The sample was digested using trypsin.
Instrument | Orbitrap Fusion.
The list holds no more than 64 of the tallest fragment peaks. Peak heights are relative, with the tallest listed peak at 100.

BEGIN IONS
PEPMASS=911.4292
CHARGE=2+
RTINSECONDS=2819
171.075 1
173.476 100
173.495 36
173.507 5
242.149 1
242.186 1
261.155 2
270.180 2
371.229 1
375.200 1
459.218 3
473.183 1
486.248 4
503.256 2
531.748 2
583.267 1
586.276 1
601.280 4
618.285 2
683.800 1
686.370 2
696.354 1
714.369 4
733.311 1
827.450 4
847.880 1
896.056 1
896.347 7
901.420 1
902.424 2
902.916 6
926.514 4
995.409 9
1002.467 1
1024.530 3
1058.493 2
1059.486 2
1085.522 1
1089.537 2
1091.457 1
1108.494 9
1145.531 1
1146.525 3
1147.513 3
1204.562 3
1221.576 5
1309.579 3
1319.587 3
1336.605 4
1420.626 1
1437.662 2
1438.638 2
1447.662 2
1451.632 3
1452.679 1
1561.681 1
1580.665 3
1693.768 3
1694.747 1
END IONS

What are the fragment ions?
242.186: b2, 261.155: y2, 371.229: b3, 375.200: y3, 486.248: b4, 503.256: y4, 583.267: b5-H2O, 601.280: b5, 618.285: y5, 686.370: a6, 696.354: b6-H2O, 714.369: b6, 733.311: y6, 827.450: b7, 896.347: y7, 902.424: precursor-H2O 2+, 902.916: precursor-NH3 2+, 926.514: b8, 995.409: y8, 1089.537: b9, 1091.457: y9-NH3, 1108.494: y9, 1204.562: b10, 1221.576: y10, 1319.587: b11, 1336.605: y11, 1447.662: b12, 1451.632: y12, 1561.681: b13, 1580.665: y13, 1693.768: y14

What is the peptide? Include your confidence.
KLEDDILVM[+31.9898]DDQNNK
Match confidence: 0.90

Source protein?
Myosin-11 (A0A480XQF0), residues 1012 to 1026; the same sequence is also encoded elsewhere (other genes: 19).

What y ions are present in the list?
y2, y3, y4, y5, y6, y7, y8, y9, y10, y11, y12, y13 and y14.

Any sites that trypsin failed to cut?
The number of missed sites is 1: after K1.

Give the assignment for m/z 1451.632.
Ion: y12. m/z: 1451.632. Corresponds to the last 12 residues (DDILVMDDQNNK), charge 1+.